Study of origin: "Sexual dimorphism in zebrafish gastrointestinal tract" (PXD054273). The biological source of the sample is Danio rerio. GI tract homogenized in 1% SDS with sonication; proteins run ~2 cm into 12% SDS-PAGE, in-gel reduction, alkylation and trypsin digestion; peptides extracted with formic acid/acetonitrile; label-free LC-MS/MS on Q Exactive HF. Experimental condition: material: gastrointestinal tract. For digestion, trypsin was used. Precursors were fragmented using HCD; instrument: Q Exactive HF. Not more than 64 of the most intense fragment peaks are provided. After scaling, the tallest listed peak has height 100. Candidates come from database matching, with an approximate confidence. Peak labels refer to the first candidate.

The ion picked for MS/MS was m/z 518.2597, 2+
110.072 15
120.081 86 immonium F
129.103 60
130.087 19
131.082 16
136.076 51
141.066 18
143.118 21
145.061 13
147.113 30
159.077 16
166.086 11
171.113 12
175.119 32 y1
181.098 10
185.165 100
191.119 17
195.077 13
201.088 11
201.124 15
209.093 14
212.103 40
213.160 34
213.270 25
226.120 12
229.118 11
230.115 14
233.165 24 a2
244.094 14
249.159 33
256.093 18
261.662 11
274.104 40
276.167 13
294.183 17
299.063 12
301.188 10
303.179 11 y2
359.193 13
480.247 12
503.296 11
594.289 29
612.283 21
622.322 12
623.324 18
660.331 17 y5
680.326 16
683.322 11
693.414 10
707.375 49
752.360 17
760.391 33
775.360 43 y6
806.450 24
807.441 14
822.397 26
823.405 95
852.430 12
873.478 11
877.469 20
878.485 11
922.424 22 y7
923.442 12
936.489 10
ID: IFDEVEQR (confidence 0.99)
Modified residues: none
Explained intensity: 16%
Order taken from the database: E4-E6